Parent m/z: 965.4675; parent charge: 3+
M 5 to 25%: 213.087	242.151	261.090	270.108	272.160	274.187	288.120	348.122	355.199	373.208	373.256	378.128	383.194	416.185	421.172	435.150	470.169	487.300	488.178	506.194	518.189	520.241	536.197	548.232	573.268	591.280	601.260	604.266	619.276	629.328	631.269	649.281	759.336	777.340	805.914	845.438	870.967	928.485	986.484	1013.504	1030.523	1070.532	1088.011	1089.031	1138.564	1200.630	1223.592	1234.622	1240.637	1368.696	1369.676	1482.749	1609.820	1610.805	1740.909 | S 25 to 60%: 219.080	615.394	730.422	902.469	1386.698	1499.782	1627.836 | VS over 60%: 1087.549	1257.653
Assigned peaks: 274.187 = y2+ +VR, 373.256 = y3+ +V, 487.300 = y4+ +N, 615.394 = y5+ +K, 730.422 = y6+ +D, 845.438 = y7+ +D, 902.469 = y8+ +G, 1030.523 = y9+ +Q, 1087.549 = y10+ +G, 1200.630 = y11+ +I, 1257.653 = y12+ +G, 629.328 = y12++, 1386.698 = y13+ +E, 1499.782 = y14+ +L, 1627.836 = y15+ +Q, 1740.909 = y16+ +I, 870.967 = y16++, 928.485 = y17++ +D, 1138.564 = y21++, 219.080 = b2+ +SM, 348.122 = b3+ +E, 506.194 = b5+ +TG, 619.276 = b6+ +L, 777.340 = b8+ +TG, 1013.504 = y9-NH3+, 1070.532 = y10-NH3+, 1240.637 = y12-NH3+, 1368.696 = y13-H2O+, 1369.676 = y13-NH3+, 1482.749 = y14-NH3+, 1609.820 = y15-H2O+, 1610.805 = y15-NH3+, 805.914 = y15-NH3++, 488.178 = b5-H2O+, 601.260 = b6-H2O+, 759.336 = b8-H2O+, 591.280 = a6+, 242.151 = IQ internal, 261.090 = ME internal, 270.108 = ETG-H2O internal, 272.160 = TGL internal, 288.120 = ETG internal, 373.208 = TGLT internal, 378.128 = FDD internal, 421.172 = TGFD internal, 435.150 = GFDD internal
Putative peptide: SMETGLTGFDDIQLEGIGQGDDKNVVR, probability 99%
PTMs: none | Elemental formula: C121H196N34O46S | Mass error: +1.5 ppm | Matched intensity: 84% | Backbone bonds with an ion: 21 of 26 | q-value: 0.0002 | Precursor neutral mass: 2893.381 Da

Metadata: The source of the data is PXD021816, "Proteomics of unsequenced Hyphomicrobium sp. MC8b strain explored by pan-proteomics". Species of origin: Hyphomicrobium sp. MC8b. Conditions of this sample: strain: MC8b; material: cells; medium: mineral minimal medium; time: exponential phase; genome: PRJEB40967. Proteolysis: trypsin. Analysis was carried out on Q Exactive HF.